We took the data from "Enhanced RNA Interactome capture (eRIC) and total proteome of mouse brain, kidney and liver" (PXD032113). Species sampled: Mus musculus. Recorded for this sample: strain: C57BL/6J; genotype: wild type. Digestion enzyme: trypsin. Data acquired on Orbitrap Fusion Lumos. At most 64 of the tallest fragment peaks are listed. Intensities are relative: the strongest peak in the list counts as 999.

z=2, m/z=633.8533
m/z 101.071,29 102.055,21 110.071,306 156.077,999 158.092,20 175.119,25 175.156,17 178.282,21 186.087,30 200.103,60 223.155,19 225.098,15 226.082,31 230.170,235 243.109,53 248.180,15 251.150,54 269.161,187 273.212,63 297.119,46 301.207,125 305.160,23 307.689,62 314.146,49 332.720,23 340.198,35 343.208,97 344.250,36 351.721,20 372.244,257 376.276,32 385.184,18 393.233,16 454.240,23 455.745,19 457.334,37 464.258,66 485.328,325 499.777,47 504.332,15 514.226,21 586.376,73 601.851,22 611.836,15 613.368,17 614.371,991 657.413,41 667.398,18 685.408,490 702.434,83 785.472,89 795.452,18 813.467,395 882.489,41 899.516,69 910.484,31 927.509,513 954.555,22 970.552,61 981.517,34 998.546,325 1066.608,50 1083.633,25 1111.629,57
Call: [+229.1629]-AALEAQNALH (confidence 99%)
Modifications: a TMT 6/10/11-plex tag on the N-terminus; Chemical formula: C52[13C]4H92N15[15N]O17; Calculated monoisotopic mass: 1265.6931 Da; Precursor mass error: -0.8 ppm; Intensity explained: 88%; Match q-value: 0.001; Observed mass: 1265.692 Da; Peptide ends: one end was not made by the enzyme; Order not shown by the fragments: none
Fragment assignments: 101.071: imm. Q, 102.055: imm. E, 110.071: imm. H, 156.077: y1, 158.092: int NA-CO, 186.087: int NA, 200.103: int AQ, 230.170: whole tag, 243.109: int QN, 251.150: y2-H2O, 269.161: y2, 273.212: a1, 301.207: b1, 314.146: int AQN, 340.198: y3, 344.250: a2, 372.244: b2, 385.184: int AQNA, 454.240: y4, 457.334: a3, 485.328: b3, 586.376: a4, 614.371: b4, 657.413: a5, 667.398: b5-H2O, 685.408: b5, 785.472: a6, 795.452: b6-H2O, 813.467: b6, 899.516: a7, 910.484: b7-NH3, 927.509: b7, 970.552: a8, 981.517: b8-NH3, 998.546: b8, 1083.633: a9, 1111.629: b9